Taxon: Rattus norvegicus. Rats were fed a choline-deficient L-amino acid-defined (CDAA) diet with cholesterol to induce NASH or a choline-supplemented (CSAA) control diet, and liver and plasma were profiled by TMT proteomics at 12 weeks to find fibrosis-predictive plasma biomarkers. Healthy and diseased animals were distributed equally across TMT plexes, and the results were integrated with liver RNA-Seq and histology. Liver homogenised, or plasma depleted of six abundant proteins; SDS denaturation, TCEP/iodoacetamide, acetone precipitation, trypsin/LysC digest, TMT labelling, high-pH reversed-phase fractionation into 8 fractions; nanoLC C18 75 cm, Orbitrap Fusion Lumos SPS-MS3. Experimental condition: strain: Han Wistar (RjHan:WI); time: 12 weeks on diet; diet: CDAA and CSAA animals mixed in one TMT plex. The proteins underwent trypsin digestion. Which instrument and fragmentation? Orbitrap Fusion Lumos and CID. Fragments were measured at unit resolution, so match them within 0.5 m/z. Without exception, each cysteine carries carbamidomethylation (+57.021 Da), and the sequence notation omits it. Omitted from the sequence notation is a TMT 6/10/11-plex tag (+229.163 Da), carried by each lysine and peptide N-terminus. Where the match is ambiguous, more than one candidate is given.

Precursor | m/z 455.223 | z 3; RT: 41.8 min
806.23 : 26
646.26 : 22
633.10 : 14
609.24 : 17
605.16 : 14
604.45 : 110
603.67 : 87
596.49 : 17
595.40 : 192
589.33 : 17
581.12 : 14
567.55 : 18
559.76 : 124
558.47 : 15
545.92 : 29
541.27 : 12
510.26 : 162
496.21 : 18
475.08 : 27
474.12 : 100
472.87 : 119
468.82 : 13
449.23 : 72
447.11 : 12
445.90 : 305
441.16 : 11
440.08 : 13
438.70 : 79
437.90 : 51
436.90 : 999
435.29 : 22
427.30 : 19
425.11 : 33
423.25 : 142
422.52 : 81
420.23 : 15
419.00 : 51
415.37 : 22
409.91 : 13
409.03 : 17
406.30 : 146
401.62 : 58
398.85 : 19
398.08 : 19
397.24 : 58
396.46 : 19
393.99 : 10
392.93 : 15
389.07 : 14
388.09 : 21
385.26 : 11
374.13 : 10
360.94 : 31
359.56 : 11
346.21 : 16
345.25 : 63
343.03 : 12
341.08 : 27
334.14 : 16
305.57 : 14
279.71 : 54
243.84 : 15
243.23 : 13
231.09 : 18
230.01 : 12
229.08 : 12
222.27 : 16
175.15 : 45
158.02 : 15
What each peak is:
175.15: y1 +R
345.25: y3 +VA
646.26: y6 +GDE
806.23: y7 +C
279.71: b3 2+ +GRD
445.90: b6 2+ +CGD
510.26: b7 2+ +E
559.76: b8 2+ +V
595.40: b9 2+ +A
436.90: b6-H2O 2+
415.37: a2
Rank 1: GRDCGDEVAR
Estimated confidence: 0.99
Mods: only the fixed ones
Calculated monoisotopic mass: 1362.6513 Da
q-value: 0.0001
From protein: Mitochondrial amidoxime reducing component 2 (Mtarc2, O88994)
Position in protein: 157-166
Species: Rattus norvegicus
Precursor neutral mass: 1362.647 Da
Residues the ladder does not order: G1-D3, G5-D6